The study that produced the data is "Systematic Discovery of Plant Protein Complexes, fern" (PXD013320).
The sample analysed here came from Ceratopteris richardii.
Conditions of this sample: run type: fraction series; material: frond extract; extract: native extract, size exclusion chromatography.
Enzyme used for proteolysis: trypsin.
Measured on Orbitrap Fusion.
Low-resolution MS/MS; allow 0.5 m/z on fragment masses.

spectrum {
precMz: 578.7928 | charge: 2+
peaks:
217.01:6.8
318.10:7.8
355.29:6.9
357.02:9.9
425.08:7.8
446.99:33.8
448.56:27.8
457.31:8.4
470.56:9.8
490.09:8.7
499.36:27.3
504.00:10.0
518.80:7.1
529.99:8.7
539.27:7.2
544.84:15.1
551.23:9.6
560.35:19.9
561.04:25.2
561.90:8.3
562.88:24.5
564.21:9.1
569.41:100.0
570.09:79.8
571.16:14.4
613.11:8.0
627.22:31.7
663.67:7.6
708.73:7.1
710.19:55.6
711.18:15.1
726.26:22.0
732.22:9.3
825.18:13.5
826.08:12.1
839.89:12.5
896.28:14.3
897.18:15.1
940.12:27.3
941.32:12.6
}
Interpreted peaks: y(5) 490.09; b(5) 529.99; parent-H2O++ 569.41; y(6) 627.22; y(7) 726.26; y(9) 896.28
ID: MEGLVHTANGK (99%)
Precursor error: +0.3 ppm
Bond coverage: 4 of 10
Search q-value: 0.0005
Protein's organism: Ceratopteris richardii
Order not fixed by the main ion series: M1-E2, G3-L4, T7-K11